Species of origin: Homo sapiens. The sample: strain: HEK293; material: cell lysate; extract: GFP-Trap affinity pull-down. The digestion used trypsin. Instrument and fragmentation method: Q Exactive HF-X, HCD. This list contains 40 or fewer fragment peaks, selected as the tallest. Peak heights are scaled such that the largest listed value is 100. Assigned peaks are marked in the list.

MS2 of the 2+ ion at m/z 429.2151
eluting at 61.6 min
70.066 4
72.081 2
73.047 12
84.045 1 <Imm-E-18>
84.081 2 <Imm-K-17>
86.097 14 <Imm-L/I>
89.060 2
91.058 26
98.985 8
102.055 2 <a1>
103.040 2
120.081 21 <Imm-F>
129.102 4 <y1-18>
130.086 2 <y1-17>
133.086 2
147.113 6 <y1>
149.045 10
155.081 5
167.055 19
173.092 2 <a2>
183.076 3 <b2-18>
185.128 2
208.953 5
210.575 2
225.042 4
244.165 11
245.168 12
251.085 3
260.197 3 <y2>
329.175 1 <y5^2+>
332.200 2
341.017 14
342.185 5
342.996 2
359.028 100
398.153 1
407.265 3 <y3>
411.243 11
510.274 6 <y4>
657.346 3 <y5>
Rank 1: EAFCFLK
Reliability: 99%
Other contenders: none in contention
PTMs: none | Formula: C41H60N8O10S | Mass error: +0.4 ppm | Backbone bonds with an ion: 5 of 6 | From protein: Schlafen family member 11 (SLFN11, Q7Z7L1) | Position in protein: 147-153 | Precursor neutral mass: 856.416 Da | Residues the ladder does not order: E1-A2